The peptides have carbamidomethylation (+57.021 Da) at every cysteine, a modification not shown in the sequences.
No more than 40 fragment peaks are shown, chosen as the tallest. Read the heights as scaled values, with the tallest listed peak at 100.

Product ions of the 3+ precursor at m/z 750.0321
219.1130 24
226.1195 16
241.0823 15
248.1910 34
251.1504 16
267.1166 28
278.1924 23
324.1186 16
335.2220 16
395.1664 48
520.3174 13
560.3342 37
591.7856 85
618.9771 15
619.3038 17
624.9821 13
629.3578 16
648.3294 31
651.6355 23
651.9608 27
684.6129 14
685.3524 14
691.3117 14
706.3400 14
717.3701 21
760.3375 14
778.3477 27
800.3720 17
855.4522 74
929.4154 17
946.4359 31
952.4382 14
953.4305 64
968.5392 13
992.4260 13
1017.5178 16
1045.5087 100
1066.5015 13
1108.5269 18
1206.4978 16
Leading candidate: HGAEPQASPAVHLPES[Phospho]PQSPK[Label:2H(4)] - high, 99%
Elemental formula: C94H143[2H]4N28O34P
Monoisotopic mass: 2247.0623 Da
Share of listed intensity explained: 68%
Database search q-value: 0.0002
From protein: AT-rich interactive domain-containing protein 5A (ARID5A, Q03989)
Position in protein: 282-302
Species: Homo sapiens
Matched peaks: 248.19 y2; 335.22 y3; 560.33 y5; 953.43 y8; 1066.50 y9; 395.17 b4; 691.31 b7; 778.35 b8; 946.44 b10; 1045.51 b11; 591.79 b12²⁺; 648.33 b13²⁺; 629.36 y6-H3PO4; 855.45 y8-H3PO4; 968.54 y9-H3PO4; 760.34 b8-H2O; 929.42 b10-NH3; 992.43 b19-NH3²⁺; 717.37 precursor-H3PO4³⁺; 226.12 int PQ; 251.15 int HL

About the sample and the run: The biological source of the sample is Homo sapiens. Experimental condition: strain: Jurkat (CD22BBz CAR clone) co-incubated with NALM6; material: cells; time: 15 min co-incubation; extract: phosphopeptides (TiO2 and Fe-NTA enrichment); fraction: high pH fraction 6. Proteins were proteolysed with trypsin. Instrument: Q Exactive HF-X; fragmentation: HCD.